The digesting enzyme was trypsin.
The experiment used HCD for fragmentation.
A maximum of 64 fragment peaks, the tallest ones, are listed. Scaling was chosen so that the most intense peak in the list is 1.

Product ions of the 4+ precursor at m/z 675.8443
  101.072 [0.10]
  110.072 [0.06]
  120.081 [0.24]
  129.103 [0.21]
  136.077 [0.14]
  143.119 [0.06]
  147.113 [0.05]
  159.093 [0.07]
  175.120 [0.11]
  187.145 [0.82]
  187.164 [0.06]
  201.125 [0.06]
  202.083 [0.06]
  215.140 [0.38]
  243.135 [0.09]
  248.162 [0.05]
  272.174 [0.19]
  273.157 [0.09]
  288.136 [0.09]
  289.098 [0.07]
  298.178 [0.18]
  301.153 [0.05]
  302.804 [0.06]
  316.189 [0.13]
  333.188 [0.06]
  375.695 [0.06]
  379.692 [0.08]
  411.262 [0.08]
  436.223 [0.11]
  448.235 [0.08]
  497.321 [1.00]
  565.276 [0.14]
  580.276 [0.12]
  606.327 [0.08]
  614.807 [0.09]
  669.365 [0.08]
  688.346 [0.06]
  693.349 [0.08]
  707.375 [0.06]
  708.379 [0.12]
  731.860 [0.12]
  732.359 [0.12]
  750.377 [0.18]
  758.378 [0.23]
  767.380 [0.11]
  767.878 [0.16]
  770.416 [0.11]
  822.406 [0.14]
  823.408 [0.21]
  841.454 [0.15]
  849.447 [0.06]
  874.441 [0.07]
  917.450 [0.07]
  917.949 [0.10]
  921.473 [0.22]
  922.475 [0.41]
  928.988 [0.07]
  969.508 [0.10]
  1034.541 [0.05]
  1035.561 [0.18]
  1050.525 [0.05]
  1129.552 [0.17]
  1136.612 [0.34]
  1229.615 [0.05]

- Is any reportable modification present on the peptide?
  Yes, the following: carbamidomethylation on C17.

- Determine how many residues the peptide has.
  Length: 26 residues.

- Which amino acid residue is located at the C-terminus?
  Arginine, written R.

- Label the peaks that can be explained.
  101.072 = Imm-Q, 120.081 = Imm-F, 175.120 = y1, 202.083 = int SGG, 272.174 = y2, 301.153 = int QAT, 375.695 = b7-H2O++, 497.321 = y4, 565.276 = y10++, 580.276 = b5-H2O, 614.807 = y11++, 669.365 = y6, 688.346 = y12++, 693.349 = b6-H2O, 731.860 = y13++, 732.359 = y13++ isotope, 750.377 = b7-H2O, 758.378 = y14-H2O++, 767.380 = y14++, 767.878 = y14++ isotope, 770.416 = y7, 841.454 = y8, 849.447 = b8-H2O, 917.450 = y18++, 917.949 = y18++ isotope, 969.508 = y9, 1050.525 = b11-H2O, 1129.552 = y10

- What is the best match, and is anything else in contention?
  EPKDQIGVSGGVASFVC[Carbamidomethyl]QATGDPKPR
Confidence: 99%
Probably co-isolated: TLTIVDTGIGMTK (2+, m/z 675.37): 147.113 = y1, 215.140 = b2, 248.162 = y2, 316.189 = b3, 436.223 = y4, 606.327 = y6, 707.375 = y7, 822.406 = y8, 921.473 = y9